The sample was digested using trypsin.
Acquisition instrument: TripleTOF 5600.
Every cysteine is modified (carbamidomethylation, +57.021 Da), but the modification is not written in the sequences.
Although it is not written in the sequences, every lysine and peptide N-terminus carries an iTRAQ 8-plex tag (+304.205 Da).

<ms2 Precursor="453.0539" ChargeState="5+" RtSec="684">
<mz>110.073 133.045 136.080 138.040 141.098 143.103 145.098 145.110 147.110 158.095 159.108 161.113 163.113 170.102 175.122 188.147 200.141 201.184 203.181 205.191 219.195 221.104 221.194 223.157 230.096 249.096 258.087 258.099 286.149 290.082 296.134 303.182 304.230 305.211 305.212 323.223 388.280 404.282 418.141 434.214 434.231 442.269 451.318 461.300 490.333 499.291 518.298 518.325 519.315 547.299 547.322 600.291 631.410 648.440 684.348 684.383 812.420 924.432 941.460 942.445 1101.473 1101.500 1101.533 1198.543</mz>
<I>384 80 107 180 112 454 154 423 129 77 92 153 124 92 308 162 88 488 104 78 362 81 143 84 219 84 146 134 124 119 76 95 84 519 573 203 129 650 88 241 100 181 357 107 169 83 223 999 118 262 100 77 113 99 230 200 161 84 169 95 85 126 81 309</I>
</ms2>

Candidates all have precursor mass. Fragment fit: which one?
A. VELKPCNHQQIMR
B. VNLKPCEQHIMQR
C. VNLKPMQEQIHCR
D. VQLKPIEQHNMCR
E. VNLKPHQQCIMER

B, which is VNLKPCEQHIMQR. Looking at matched b and y ions, we get 4 for A, 12 for B, 6 for C, 2 for D and 6 for E.

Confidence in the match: confident
Fragment annotation: b2 = 518.325, b1 = 404.282, whole tag = 305.212, H immonium = 110.073, y9 = 1198.543, y1 = 175.122, y4 = 547.299, y3 = 434.214, y5 = 684.348, y7 = 941.460, a2 = 490.333, y6 = 812.420, y8 = 1101.500, y2-NH3 = 286.149, b3 = 631.410, y2 = 303.182, int(CEQ) = 418.141, y7-NH3 = 924.432, C(cam) immonium = 133.045, y1-NH3 = 158.095